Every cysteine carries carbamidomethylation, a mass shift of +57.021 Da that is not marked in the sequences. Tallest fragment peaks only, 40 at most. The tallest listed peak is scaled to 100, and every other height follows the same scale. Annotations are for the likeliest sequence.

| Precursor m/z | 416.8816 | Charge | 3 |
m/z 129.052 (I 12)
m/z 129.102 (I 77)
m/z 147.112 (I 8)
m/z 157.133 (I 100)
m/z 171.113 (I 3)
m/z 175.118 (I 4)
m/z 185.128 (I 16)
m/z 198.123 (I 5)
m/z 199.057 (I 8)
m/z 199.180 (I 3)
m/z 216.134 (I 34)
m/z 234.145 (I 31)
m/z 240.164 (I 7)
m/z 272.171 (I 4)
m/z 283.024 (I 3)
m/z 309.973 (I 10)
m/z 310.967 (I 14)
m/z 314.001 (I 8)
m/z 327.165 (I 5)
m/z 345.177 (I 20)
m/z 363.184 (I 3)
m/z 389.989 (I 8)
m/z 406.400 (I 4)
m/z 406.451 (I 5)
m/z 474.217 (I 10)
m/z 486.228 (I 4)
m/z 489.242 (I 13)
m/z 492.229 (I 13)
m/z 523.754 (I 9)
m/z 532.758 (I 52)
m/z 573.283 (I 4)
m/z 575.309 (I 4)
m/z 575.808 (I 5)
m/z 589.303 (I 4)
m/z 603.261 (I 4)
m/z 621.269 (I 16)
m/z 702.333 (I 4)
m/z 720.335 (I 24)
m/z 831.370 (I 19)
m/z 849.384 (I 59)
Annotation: 147.112: y1, 234.145: y2, 363.184: y3, 492.229: y4, 621.269: y5, 720.335: y6, 849.384: y7, 489.242: y8²⁺, 532.758: y9²⁺, 589.303: y10²⁺, 185.128: b2, 129.102: y1-H2O, 216.134: y2-H2O, 345.177: y3-H2O, 474.217: y4-H2O, 603.261: y5-H2O, 702.333: y6-H2O, 831.370: y7-H2O, 523.754: y9-H2O²⁺, 157.133: a2
Candidate: AISKEVEEESK, 99%
Mods: none | Formula: C52H89N13O22 | Source protein: Dynein axonemal intermediate chain 7 (DNAI7, Q6TDU7) | Protein's organism: Homo sapiens | Neutral mass: 1247.623 Da

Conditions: The sample comes from Homo sapiens. Digested with trypsin. Fragmentation by HCD.